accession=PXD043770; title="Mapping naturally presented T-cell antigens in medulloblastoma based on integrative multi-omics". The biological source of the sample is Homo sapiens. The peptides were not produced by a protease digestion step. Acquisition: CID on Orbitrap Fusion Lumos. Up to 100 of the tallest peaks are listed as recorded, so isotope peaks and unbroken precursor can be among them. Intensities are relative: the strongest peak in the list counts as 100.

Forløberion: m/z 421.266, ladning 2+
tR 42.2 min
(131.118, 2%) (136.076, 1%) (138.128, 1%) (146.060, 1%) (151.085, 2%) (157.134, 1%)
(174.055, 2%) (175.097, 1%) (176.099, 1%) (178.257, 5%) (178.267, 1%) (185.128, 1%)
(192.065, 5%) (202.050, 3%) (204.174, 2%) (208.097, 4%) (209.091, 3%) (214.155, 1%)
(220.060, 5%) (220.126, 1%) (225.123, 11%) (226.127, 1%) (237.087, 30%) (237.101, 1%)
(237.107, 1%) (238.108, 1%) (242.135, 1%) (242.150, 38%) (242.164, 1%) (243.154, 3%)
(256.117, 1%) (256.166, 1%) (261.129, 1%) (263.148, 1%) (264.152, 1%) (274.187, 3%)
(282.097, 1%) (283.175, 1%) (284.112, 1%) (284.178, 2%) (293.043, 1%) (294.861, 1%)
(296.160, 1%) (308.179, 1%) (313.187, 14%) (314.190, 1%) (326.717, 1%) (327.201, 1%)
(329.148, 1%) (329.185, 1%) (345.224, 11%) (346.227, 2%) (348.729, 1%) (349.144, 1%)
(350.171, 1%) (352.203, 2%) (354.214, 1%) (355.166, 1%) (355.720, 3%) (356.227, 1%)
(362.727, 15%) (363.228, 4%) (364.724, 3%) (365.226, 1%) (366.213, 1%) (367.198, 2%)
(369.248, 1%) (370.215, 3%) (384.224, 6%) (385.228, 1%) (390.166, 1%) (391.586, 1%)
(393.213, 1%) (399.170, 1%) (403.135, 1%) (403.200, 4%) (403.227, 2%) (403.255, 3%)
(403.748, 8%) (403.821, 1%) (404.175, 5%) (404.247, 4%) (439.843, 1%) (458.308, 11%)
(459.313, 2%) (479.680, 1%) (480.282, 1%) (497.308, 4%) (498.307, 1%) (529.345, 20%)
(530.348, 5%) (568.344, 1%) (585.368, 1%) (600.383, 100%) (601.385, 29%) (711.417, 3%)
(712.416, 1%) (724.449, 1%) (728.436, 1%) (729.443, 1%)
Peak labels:
m/z 274.187: y2 +RV
m/z 345.224: y3 +A
m/z 458.308: y4 +L
m/z 529.345: y5 +A
m/z 600.383: y6 +A
m/z 728.436: y7 +Q
m/z 364.724: y7++
m/z 242.150: b2 +LQ
m/z 313.187: b3 +A
m/z 384.224: b4 +A
m/z 497.308: b5 +L
m/z 568.344: b6 +A
m/z 724.449: b7 +R
m/z 362.727: b7++
m/z 711.417: y7-NH3
m/z 225.123: b2-NH3
m/z 296.160: b3-NH3
m/z 366.213: b4-H2O
m/z 367.198: b4-NH3
m/z 480.282: b5-NH3
m/z 354.214: b7-NH3++
m/z 214.155: a2
m/z 356.227: a4
m/z 157.134: int AL-CO
m/z 185.128: int AL
m/z 256.166: int AAL
m/z 327.201: int AALA
m/z 226.127: b2-NH3 isotope
m/z 243.154: b2 isotope
m/z 314.190: b3 isotope
m/z 346.227: y3 isotope
m/z 363.228: b7++ isotope
m/z 365.226: y7++ isotope
m/z 385.228: b4 isotope
m/z 459.313: y4 isotope
m/z 498.307: b5 isotope
m/z 530.348: y5 isotope
m/z 601.385: y6 isotope
m/z 712.416: y7-NH3 isotope
m/z 729.443: y7 isotope
Candidates, best first:
1) LQAALARV	firm, 99%
Mods: none | Theoretical neutral mass: 840.5181 Da | Share of listed intensity explained: 71% | Observed mass: 840.517 Da | Residues whose order the peaks leave open: none